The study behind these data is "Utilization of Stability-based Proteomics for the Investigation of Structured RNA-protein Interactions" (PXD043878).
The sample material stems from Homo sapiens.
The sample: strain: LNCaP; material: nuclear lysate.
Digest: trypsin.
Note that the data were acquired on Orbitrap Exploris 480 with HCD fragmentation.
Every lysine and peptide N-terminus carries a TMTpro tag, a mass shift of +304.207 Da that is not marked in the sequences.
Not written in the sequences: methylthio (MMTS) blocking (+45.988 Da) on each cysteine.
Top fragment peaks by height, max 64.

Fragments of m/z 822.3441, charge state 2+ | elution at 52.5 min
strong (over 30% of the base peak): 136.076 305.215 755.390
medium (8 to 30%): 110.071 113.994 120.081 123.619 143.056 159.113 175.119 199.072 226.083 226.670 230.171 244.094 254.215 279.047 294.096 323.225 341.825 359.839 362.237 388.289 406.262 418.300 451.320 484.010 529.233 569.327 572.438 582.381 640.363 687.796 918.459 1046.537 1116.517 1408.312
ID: TYADYESVNEC
P(correct): 99%
Monoisotopic mass: 1642.6816 Da
Protein match: Enhancer of rudimentary homolog (ERH, P84090)
Precursor neutral mass: 1642.674 Da
Peptide ends: one end was not made by the enzyme
Residues the ladder does not order: E6-C11
Assigned peaks: imm(Y) = 136.076, internal NE-H2O = 226.083, internal NE = 244.094, y2-H2O = 279.047, tag ion = 305.215, b1 = 406.262, b2 = 569.327, b3 = 640.363, b4 = 755.390, b5 = 918.459, b7-H2O = 1116.517